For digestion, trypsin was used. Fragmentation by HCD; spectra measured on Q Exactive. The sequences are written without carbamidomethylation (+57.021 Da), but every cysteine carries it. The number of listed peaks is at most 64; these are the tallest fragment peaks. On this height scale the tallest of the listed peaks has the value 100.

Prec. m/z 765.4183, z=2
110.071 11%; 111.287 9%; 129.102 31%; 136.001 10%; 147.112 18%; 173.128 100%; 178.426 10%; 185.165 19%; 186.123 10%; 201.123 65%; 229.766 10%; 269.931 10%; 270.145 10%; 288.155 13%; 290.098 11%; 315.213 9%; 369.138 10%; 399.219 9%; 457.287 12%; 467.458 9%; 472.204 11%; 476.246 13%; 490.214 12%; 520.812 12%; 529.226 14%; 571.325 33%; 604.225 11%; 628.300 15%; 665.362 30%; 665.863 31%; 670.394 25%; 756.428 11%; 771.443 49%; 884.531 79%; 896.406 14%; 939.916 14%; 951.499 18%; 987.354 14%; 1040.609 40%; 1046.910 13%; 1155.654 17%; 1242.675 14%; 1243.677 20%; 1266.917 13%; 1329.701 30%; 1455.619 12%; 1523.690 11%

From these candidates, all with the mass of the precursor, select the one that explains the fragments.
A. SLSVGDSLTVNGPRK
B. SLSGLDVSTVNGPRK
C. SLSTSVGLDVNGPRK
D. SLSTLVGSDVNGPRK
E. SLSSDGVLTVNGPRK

E: SLSSDGVLTVNGPRK. b and y ions matched to peaks: 11 for A, 10 for B, 9 for C, 9 for D and 15 for E.

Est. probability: 0.99
Explained peaks:
147.112  y1
457.287  y4
571.325  y5
670.394  y6
771.443  y7
884.531  y8
1040.609  y10
520.812  y10(2+)
1155.654  y11
1242.675  y12
1329.701  y13
665.362  y13(2+)
201.123  b2
288.155  b3
490.214  b5
129.102  y1-H2O
270.145  b3-H2O
472.204  b5-H2O
529.226  b6-H2O
628.300  b7-H2O
173.128  a2
290.098  int SSD
665.863  y13(2+) 13C
1243.677  y12 13C